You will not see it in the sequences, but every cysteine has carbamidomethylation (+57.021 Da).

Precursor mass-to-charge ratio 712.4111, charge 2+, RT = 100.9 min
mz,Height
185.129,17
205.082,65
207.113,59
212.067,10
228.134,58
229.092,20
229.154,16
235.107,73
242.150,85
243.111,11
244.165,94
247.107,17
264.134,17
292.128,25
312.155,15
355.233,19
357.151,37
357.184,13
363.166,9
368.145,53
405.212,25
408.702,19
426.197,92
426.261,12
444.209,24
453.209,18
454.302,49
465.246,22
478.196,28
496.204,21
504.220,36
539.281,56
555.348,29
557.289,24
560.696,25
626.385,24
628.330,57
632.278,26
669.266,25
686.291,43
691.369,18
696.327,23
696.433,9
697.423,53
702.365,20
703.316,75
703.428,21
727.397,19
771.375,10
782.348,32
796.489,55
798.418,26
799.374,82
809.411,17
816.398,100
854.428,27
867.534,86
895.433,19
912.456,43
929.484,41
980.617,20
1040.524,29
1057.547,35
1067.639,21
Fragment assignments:
- 244.165: y2 +PK
- 454.302: y4 +PI
- 555.348: y5 +T
- 626.385: y6 +A
- 697.423: y7 +A
- 796.489: y8 +V
- 867.534: y9 +A
- 980.617: y10 +I
- 1067.639: y11 +S
- 228.134: b2 +(carb)-AI
- 444.209: b4 +ES
- 557.289: b5 +I
- 628.330: b6 +A
- 727.397: b7 +V
- 426.197: b4-H2O
- 539.281: b5-H2O
- 242.150: int AVA
- 355.233: int IAVA
Assignment: (carb)-AIESIAVAATPIPK
Confidence: secure
Next best: none found
Modified residues: carbamylation on the N-terminus
Molecular formula: C64H110N16O20
Error: -0.4 ppm
Explained intensity: 38%
Source protein: Dipeptidyl peptidase 1 (CTSC, P53634)
Protein positions: 449-462
Protein's organism: Homo sapiens
Observed mass: 1422.808 Da
Residues the ladder does not order: A1-I2, P11-I12, P13-K14

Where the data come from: The sample originates from Homo sapiens. Experimental condition: strain: NB4; material: cells; medium: RPMI-1640; method: label-free nanoLC-MS/MS, Q Exactive, Top10 HCD. Fragmentation | HCD.